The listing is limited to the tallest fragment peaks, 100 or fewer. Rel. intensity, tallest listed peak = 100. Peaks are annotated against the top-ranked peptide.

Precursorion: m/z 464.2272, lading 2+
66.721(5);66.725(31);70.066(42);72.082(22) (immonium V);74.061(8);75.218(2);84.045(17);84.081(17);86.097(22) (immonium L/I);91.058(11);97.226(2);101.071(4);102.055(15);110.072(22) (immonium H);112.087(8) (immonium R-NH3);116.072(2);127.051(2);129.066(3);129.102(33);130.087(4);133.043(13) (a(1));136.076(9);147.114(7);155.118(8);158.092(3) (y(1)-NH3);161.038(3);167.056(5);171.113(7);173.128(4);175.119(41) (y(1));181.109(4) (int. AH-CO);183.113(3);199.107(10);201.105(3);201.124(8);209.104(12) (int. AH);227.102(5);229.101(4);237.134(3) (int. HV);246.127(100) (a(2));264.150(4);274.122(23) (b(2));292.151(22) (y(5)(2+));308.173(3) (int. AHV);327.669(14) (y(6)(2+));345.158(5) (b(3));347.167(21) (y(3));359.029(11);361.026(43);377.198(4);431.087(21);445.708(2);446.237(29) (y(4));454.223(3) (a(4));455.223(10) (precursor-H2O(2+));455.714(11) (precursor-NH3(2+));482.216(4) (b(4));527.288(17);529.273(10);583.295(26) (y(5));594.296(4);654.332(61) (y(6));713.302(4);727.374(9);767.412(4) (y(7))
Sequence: C(+57.02)IAHVGDR
Match confidence: secure
Close rivals: none
Chemical formula: C37H62N14O12S
Error: +0.7 ppm
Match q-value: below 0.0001
Protein match: Lipoprotein (MXAN_2710, Q1D8U6)
Protein positions: 189-196
Species: Myxococcus xanthus
Neutral mass: 926.440 Da
Residues the ladder does not order: G6-D7

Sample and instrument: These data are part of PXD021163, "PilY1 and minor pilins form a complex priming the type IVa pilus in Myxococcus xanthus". In terms of species, the sample is from Myxococcus xanthus DK 1622. Recorded for this sample: strain: DK1622 derivative. Proteolysis: trypsin. Measured on Q Exactive.